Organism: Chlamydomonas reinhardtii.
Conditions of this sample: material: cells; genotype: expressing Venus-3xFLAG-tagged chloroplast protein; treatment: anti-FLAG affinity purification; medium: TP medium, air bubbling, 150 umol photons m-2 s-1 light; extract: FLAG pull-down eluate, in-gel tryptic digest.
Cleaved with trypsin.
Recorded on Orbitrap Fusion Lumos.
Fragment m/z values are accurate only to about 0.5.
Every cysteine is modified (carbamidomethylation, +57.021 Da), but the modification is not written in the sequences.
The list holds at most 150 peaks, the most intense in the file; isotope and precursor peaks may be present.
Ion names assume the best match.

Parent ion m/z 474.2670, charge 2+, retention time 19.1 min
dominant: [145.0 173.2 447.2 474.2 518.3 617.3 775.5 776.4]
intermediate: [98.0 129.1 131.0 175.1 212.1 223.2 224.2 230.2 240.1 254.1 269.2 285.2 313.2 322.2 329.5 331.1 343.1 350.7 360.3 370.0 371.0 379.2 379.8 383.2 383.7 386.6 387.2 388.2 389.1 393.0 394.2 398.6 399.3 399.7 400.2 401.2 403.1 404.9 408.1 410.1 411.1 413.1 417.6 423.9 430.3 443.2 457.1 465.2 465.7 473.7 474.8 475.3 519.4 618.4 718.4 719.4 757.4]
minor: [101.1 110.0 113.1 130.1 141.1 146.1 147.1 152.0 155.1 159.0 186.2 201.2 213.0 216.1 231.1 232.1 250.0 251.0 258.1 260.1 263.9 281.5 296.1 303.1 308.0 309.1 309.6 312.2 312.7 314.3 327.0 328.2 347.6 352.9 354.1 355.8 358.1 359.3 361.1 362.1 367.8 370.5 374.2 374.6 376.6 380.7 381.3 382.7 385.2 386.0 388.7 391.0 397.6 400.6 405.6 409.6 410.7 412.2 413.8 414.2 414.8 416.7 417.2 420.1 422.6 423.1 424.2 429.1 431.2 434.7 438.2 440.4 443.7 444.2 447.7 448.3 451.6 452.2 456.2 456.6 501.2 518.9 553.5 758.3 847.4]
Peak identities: y1 175.1 | y3 360.3 | y4 447.2 | y5 518.3 | y6 617.3 | y7 718.4 | y8 775.5 | b2 173.2 | b3 230.2 | b4 331.1 | b5 430.3 | b6 501.2 | b2-18 155.1 | b3-18 212.1 | b4-18 313.2 | a2 145.0 | a4 303.1 | precursor-18^2 465.2 | y6 iso1 618.4 | y8 iso1 776.4
Peptide: TAGTVASKGR
Reliability: almost certain
Molecular formula: C38H70N14O14 | Monoisotopic mass: 946.5196 Da | Intensity explained: 31% | Bond coverage: 7 of 9 | Protein: Fructose-bisphosphate aldolase 1, chloroplastic (ALDCHL, Q42690) | Neutral mass: 946.519 Da | Order not shown by the fragments: T1-A2, K8-G9